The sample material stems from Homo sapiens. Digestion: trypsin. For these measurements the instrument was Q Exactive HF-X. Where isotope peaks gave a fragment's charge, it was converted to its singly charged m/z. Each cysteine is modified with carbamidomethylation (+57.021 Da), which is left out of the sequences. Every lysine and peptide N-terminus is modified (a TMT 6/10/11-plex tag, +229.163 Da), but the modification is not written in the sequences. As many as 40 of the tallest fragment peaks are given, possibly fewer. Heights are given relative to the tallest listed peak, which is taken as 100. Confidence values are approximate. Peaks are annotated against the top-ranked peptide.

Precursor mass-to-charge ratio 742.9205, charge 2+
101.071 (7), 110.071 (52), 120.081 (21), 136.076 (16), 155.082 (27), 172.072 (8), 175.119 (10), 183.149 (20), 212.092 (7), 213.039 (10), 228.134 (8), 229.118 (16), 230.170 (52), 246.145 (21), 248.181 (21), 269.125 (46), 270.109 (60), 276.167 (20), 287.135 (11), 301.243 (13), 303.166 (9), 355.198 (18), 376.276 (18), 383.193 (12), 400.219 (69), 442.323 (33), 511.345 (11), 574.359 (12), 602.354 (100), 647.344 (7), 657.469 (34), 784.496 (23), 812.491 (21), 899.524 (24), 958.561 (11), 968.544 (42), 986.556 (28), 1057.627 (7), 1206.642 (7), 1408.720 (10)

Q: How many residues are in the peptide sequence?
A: It contains 12 residues.

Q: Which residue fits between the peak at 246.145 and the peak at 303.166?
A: With a residue mass of 57.021, glycine (G) matches the gap of 57.021.

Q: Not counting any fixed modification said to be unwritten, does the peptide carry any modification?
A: No.

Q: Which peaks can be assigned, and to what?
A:
155.082: internal PG
172.072: internal GN
228.134: y2-H2O
229.118: y2-NH3
230.170: cleaved tag
246.145: y2
269.125: internal PGN
301.243: a1
303.166: y3
383.193: y4-NH3
400.219: y4
442.323: b2
574.359: a3
602.354: b3
784.496: a5
812.491: b5
899.524: b6
958.561: a7
968.544: b7-H2O
986.556: b7

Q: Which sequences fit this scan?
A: VICPISSVPGNL
Confidence in the match: near certain, 99%